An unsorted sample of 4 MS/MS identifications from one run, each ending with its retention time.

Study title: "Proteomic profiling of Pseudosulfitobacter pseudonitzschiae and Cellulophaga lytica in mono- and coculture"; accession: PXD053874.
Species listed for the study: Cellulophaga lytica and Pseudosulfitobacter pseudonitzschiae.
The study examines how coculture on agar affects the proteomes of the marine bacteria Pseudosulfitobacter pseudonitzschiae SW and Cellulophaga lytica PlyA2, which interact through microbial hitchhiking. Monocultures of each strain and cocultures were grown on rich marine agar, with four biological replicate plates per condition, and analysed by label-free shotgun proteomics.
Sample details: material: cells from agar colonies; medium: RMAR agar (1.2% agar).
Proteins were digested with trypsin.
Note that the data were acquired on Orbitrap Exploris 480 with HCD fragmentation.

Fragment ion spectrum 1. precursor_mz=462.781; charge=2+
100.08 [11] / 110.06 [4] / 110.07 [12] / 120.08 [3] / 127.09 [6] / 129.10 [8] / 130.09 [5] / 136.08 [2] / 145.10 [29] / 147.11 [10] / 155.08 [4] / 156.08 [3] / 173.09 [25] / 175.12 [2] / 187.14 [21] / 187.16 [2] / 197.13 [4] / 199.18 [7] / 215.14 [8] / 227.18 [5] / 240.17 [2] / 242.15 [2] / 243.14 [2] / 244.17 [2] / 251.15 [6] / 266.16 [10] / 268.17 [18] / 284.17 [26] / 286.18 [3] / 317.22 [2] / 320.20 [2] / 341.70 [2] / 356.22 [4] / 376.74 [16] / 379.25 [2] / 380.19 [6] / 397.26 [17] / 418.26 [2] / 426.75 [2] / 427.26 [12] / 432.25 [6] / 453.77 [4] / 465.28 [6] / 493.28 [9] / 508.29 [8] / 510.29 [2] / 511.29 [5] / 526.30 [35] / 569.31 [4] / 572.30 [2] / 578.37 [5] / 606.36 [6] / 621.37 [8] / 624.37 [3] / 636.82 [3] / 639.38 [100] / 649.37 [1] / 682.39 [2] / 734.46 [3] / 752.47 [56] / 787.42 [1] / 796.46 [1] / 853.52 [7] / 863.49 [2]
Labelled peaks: 110.07 imm. H, 129.10 y1-H2O, 130.09 y1-NH3, 145.10 a2, 147.11 y1, 155.08 b2-H2O, 173.09 b2, 187.14 TI-CO internal, 197.13 TI-H2O internal, 199.18 IL-CO internal, 215.14 TI internal, 227.18 IL internal, 243.14 LE internal, 251.15 LH internal, 266.16 y2-H2O, 268.17 b3-H2O, 284.17 y2, 286.18 b3, 320.20 y5++, 356.22 ILE internal, 376.74 y6++, 379.25 y3-H2O, 380.19 ELH internal, 397.26 y3, 418.26 y7-H2O++, 427.26 y7++, 453.77 p-H2O++, 493.28 LELH internal, 508.29 y4-H2O, 510.29 b5-H2O, 526.30 y4, 621.37 y5-H2O, 639.38 y5, 734.46 y6-H2O, 752.47 y6, 853.52 y7
Sequences that fit:
1) ATILELHK - very strong
tR = 19.5 min

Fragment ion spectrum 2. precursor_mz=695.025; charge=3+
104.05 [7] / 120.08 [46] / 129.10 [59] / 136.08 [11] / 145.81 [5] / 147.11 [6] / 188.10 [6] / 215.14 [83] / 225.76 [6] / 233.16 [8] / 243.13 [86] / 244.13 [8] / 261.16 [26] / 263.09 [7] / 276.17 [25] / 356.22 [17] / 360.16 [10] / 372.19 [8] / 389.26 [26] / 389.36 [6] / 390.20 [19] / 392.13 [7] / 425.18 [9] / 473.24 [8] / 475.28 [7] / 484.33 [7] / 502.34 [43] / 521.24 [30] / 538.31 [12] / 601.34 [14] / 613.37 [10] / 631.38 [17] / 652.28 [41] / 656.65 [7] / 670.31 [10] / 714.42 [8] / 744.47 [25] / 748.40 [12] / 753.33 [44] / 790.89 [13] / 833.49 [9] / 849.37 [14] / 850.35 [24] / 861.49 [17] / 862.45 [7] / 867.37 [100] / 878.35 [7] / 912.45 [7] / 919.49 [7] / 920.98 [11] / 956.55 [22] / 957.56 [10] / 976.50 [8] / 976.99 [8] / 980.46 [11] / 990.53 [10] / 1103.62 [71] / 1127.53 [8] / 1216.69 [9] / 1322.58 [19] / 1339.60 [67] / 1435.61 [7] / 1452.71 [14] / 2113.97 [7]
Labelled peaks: 104.05 imm. M, 120.08 imm. F, 129.10 y1-H2O, 147.11 y1, 215.14 a2, 243.13 b2, 261.16 y2, 263.09 MM internal, 276.17 FK internal, 356.22 b3, 360.16 PDF internal, 372.19 y3-H2O, 389.26 LFK internal, 390.20 y3, 392.13 MME internal, 425.18 y7-H2O++, 473.24 LPDF internal, 502.34 LFKL internal, 521.24 y4, 613.37 b5-H2O, 631.38 b5, 652.28 y5, 670.31 y11++, 744.47 b6, 753.33 y6, 790.89 y13++, 849.37 y7-H2O, 850.35 y7-NH3, 867.37 y7, 912.45 y15-NH3++, 920.98 y15++, 956.55 b8, 976.50 y16-H2O++, 976.99 y16-NH3++, 980.46 y8, 1103.62 b9, 1127.53 y9, 1216.69 b10, 1322.58 y11-NH3, 1339.60 y11, 1452.71 y12
Sequences that fit:
1) LELFKLPDFINTMMENK - very strong
tR = 51.9 min

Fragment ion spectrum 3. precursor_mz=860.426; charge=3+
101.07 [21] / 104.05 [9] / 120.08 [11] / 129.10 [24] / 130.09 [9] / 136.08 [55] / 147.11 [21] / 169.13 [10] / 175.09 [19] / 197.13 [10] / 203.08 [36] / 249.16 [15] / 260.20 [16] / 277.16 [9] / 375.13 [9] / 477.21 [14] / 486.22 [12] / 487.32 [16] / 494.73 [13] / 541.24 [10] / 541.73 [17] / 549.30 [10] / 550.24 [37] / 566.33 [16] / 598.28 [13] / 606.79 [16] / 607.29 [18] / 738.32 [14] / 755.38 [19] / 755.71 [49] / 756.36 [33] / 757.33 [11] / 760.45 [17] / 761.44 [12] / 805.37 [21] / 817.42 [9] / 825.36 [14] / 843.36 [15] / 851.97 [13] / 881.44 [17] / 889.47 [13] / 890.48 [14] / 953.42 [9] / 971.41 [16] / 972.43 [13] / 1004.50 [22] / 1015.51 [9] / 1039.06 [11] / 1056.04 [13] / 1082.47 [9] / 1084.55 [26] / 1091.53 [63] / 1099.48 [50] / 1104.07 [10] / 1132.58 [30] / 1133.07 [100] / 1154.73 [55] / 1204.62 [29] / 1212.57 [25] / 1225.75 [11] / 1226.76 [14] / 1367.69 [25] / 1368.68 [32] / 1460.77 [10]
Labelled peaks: 101.07 imm. Q, 120.08 imm. F, 129.10 y1-H2O, 130.09 y1-NH3, 136.08 imm. Y, 147.11 y1, 249.16 IY-CO internal, 260.20 y2, 277.16 IY internal, 477.21 b8-H2O++, 486.22 b8++, 487.32 y4, 541.24 b9-H2O++, 541.73 b9-NH3++, 550.24 b9++, 598.28 b10-NH3++, 606.79 b10++, 607.29 b10++ isotope, 738.32 b6-H2O, 760.45 y6, 825.36 b7-H2O, 843.36 b7, 889.47 y7, 890.48 y7 isotope, 953.42 b8-H2O, 971.41 b8, 1004.50 y8, 1082.47 b9-NH3, 1091.53 y9, 1099.48 b9, 1204.62 y10, 1212.57 b10, 1367.69 y11, 1368.68 y11 isotope
Sequences that fit:
1) EFDHNLSQQIYLSDESWNIIK - strong
tR = 39.6 min

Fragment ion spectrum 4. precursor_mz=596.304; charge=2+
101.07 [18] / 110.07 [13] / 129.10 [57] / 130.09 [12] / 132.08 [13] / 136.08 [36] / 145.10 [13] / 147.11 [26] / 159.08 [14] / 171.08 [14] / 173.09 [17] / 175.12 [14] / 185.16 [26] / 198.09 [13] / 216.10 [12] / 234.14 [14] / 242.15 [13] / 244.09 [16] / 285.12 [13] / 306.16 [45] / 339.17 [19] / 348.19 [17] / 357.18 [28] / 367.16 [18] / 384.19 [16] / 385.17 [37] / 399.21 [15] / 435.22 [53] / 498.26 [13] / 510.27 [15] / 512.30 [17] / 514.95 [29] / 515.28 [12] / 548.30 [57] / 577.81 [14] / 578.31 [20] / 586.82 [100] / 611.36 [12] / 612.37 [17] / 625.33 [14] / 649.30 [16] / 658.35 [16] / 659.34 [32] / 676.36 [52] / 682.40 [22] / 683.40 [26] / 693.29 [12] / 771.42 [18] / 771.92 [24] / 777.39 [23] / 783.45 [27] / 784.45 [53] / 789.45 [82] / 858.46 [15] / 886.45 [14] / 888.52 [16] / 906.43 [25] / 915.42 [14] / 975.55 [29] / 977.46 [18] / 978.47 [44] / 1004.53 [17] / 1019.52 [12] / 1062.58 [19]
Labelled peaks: 145.10 a2, 173.09 b2, 175.12 y1, 306.16 y2, 435.22 b8-NH3++, 510.27 y8++, 649.30 y5, 658.35 b6, 771.42 b7, 777.39 y6, 858.46 a8, 886.45 b8, 906.43 y7, 1019.52 y8
Sequences that fit:
1) TALEKDIDMR - strong
tR = 18.5 min